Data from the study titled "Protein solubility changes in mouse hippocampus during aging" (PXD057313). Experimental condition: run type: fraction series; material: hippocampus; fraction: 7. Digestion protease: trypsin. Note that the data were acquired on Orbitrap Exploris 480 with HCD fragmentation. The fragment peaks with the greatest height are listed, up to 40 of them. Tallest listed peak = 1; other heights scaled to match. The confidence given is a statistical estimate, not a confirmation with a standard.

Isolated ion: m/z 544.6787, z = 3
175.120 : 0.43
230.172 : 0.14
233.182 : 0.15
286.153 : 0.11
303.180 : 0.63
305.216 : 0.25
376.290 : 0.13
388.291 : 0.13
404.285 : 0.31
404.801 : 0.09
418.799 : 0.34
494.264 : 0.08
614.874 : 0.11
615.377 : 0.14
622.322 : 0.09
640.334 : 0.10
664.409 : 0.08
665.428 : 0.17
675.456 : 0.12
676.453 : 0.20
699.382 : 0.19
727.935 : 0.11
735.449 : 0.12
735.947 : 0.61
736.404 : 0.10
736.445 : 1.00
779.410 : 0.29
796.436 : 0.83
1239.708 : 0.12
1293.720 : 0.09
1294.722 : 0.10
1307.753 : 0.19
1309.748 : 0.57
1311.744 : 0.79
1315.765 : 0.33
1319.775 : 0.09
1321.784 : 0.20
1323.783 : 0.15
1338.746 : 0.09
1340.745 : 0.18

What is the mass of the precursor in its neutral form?
1631.014 Da, which is the difference m/z − 1.00728 multiplied by 3.

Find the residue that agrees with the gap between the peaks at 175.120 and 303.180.
It works out to 128.060, which fits glutamine (Q) (residue mass 128.059).

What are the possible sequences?
1) (tmtpro)-VK(tmtpro)PPGLEQR (99%)

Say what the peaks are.
796.436: y7, 303.180: y2, 175.120: y1, 418.799: b2++, 404.285: b1, 779.410: y7-NH3, 305.216: whole tag, 699.382: y6, 665.428: b7++, 615.377: y8++ isotope, 376.290: a1, 286.153: y2-NH3, 614.874: y8++, 622.322: internal-PPGLEQ, 494.264: internal-PPGLE

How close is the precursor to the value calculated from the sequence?
The theoretical value, m/z 544.6745, yields a relative error of +7.8 ppm.